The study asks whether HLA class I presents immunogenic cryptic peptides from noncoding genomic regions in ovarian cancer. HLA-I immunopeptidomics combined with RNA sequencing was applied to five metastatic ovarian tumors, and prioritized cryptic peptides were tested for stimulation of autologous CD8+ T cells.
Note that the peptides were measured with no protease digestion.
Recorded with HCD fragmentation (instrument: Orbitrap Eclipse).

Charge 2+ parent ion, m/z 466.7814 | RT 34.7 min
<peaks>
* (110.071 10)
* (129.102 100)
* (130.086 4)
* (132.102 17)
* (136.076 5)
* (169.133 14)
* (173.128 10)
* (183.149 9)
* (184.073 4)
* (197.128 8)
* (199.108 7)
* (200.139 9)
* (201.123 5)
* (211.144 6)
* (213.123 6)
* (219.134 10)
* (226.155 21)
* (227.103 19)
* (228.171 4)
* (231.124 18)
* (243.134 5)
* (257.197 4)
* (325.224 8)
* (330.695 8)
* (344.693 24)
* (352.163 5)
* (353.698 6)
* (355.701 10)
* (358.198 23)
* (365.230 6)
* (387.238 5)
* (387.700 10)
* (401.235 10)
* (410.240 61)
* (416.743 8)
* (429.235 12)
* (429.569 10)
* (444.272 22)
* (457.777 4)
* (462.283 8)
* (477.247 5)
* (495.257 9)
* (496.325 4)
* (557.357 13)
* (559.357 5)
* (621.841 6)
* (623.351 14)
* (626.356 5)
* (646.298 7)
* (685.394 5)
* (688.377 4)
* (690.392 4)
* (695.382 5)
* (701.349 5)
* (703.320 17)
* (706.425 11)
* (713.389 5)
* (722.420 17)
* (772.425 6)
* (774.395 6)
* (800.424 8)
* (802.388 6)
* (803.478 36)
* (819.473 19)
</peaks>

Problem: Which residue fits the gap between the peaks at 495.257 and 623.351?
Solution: Between the peaks lies a gap of 128.094, matching lysine (K), for which the residue mass is 128.095.

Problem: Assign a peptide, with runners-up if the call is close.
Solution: LPVKHPEL - near certain, 99%

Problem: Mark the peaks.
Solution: 110.071 immonium H, 132.102 y1, 183.149 a2, 211.144 b2, 243.134 y2-H2O, 325.224 int(PVK), 358.198 y3, 365.230 int(VKH), 401.235 b7++, 410.240 y7++, 457.777 precursor-H2O++, 462.283 int(PVKH), 477.247 y4-H2O, 495.257 y4, 557.357 b5-H2O, 623.351 y5, 688.377 int(PVKHPE), 722.420 y6, 819.473 y7

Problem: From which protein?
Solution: 26S proteasome regulatory subunit 8 (PSMC5, P62195), residues 167 to 174.

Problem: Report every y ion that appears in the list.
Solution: y1, y3, y4, y5, y6 and y7.